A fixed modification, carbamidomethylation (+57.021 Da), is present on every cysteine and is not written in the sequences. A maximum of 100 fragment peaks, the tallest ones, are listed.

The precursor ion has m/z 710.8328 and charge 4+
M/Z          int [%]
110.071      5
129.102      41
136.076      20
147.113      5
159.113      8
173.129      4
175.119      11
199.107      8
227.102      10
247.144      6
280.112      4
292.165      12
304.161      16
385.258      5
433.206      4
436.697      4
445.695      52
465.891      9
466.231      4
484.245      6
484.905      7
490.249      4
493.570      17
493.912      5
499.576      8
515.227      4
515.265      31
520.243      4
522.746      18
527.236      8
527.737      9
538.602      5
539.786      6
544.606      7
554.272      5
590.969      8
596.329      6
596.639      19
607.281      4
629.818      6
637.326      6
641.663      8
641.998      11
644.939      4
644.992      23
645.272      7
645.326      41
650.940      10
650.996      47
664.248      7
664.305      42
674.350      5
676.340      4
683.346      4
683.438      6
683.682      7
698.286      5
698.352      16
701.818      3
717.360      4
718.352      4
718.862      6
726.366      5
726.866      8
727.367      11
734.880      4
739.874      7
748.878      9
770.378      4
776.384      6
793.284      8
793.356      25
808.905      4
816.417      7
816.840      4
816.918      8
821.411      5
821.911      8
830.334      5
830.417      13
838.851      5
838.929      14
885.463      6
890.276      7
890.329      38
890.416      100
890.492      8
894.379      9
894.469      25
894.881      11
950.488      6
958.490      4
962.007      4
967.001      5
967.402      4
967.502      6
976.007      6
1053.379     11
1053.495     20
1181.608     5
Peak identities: 175.119: y1 +R | 304.161: y2 +E | 433.206: y3 +E | 520.243: y4 +S | 607.281: y5 +S | 445.695: y8++ +PEG | 527.236: y9++ +Y | 515.265: b5 | 522.746: b9++ | 629.818: b11++ +IT | 698.352: b12++ +H | 465.891: b12+++ | 748.878: b13++ +T | 499.576: b13+++ | 596.639: b15+++ +YK | 650.996: b16+++ +Y | 683.346: b17+++ +P | 726.366: b18+++ +E | 436.697: y8-H2O++ | 664.305: y11-NH3++ | 890.416: y15-NH3++ | 159.113: a2 | 110.071: Imm-H | 136.076: Imm-Y | 527.737: y9++ M+1 | 683.682: b17+++ M+1
Rank 1: SVGRDEREDITHTYKYPEGSSEER
Conf.: 0.90
Mass error: +0.4 ppm
Explained intensity: 42%
Bonds covered: 14 of 23
From protein: Protein-glutamine gamma-glutamyltransferase 2 (TGM2, P21980)
Residues: 430-453
Observed mass: 2839.302 Da
Order taken from the database: S1-D5, E6-D9, I10-T11, Y14-K15

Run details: Sample organism: Homo sapiens. Experimental condition: clinical group: histologically normal; time: adult; material: pancreas; extract: SDS-PAGE gel protein fractionation; method: gel fractionation, LTQ Orbitrap Elite; fraction: 10. Peptides were generated by digestion with trypsin. The technique used to fragment the peptides was HCD.